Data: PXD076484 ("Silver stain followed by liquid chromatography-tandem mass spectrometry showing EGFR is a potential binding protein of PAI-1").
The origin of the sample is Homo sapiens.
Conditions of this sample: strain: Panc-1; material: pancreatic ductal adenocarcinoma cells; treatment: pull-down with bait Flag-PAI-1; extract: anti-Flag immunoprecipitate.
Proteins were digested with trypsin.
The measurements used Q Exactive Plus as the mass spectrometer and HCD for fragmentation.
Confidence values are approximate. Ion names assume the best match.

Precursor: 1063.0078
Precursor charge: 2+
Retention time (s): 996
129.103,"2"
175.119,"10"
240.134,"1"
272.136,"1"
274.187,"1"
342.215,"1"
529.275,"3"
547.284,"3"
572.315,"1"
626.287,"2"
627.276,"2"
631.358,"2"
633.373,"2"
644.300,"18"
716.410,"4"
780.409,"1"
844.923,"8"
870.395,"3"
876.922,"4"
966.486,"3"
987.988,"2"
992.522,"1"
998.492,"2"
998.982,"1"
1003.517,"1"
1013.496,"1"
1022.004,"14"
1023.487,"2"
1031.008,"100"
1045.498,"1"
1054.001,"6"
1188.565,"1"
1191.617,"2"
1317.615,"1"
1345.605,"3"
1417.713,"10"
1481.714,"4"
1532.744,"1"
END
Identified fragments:
175.119 y1+
274.187 y2+
633.373 y5+
780.409 y6+
1481.714 y12+
876.922 y14++
998.492 y16++
529.275 b4+
644.300 b5+
870.395 b7+
1345.605 b11+
716.410 y6-CH4SO+
992.522 y8-CH4SO+
1191.617 y10-CH4SO+
1417.713 y12-CH4SO+
1532.744 y13-CH4SO+
844.923 y14-CH4SO++
966.486 y16-CH4SO++
240.134 b2-H2O+
626.287 b5-H2O+
627.276 b5-NH3+
1317.615 a11+
1031.008 parent-CH4SO++
1054.001 parent-H2O++
Rank 1: EKDRDPEAQFEM(+15.99)PYVVR (confident)
Modifications: oxidation on M12 | Elemental formula: C92H141N25O31S | Intensity explained: 85% | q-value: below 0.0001 | Species: Homo sapiens | Order not shown by the fragments: K2-D3, P6-E7, A8-E11, P13-V15